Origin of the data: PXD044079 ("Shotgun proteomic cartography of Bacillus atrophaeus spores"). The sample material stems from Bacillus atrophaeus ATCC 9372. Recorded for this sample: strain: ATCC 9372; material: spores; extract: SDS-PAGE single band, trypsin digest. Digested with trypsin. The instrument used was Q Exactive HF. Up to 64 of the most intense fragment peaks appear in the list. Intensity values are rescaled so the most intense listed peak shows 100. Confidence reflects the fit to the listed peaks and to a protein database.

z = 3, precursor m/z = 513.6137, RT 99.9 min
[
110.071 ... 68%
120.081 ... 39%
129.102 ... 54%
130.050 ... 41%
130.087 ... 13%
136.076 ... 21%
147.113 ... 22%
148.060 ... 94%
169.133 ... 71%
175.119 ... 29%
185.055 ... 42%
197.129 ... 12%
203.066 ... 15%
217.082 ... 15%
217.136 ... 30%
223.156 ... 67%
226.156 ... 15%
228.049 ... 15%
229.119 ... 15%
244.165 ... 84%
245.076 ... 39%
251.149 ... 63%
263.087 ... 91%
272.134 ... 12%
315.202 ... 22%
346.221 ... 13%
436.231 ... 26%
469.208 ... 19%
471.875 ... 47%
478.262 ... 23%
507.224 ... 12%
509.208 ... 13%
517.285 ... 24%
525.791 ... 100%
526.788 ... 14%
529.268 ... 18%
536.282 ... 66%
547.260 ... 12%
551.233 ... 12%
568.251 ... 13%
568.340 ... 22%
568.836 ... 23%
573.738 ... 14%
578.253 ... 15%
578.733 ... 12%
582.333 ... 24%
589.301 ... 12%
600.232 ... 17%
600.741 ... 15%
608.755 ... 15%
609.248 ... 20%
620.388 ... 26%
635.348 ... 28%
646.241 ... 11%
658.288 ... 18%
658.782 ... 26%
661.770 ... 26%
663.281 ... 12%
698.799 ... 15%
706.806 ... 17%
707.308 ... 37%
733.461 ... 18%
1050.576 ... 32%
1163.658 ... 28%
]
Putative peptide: KIQIHLMEGLIDE
Estimated probability: 99%
Formula: C68H115N17O21S | Error: +1.2 ppm | Bonds covered: 5 of 12 | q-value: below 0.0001 | Source protein: Ribosome maturation factor RimM (rimM, A0ABM5LW75) | Location: 162-174 | Protein's organism: Bacillus atrophaeus | Precursor neutral mass: 1537.819 Da | Residues the ladder does not order: K1-H5, L6-G9
Peak identities:
110.071: Imm-H
130.050: y1-18
148.060: y1
245.076: y2-18
263.087: y2
525.791: b9^2
582.333: b10^2
620.388: b5
1050.576: b9
1163.658: b10